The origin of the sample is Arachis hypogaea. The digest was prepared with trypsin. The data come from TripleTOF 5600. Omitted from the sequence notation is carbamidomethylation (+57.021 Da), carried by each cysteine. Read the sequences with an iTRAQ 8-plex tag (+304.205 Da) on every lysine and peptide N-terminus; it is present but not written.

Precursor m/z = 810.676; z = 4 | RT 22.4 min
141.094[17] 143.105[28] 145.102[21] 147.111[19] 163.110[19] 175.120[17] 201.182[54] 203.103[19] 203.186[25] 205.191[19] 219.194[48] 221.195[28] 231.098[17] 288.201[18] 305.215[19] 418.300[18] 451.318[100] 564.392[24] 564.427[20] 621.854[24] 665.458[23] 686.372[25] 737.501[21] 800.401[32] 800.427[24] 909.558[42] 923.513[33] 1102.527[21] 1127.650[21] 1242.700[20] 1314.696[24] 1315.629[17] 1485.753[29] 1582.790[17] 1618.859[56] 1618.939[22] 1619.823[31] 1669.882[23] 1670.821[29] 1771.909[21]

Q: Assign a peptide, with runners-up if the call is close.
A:
1. KGDFADENNATTESDIEETLK (high)

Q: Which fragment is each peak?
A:
- y1, 451.32
- y2, 564.39
- y3, 665.46
- b1, 737.50
- b3, 909.56
- b5, 1127.65
- b6, 1242.70
- b6++, 621.85
- b7++, 686.37
- b8, 1485.75
- b9++, 800.43
- b11, 1771.91
- b15++, 1102.53
- b9-NH3, 1582.79
- whole tag, 305.22

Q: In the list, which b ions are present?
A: b1, b3, b5, b6, b7, b8, b9, b11 and b15.

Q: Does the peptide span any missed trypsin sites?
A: missed=1; after K1.

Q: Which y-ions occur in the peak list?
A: y1, y2 and y3.

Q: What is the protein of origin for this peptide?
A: phosphoenolpyruvate carboxylase (Ahy_A03g014768, A0A445DYI0), residues 122 to 142; number of other genes with the same peptide: 2.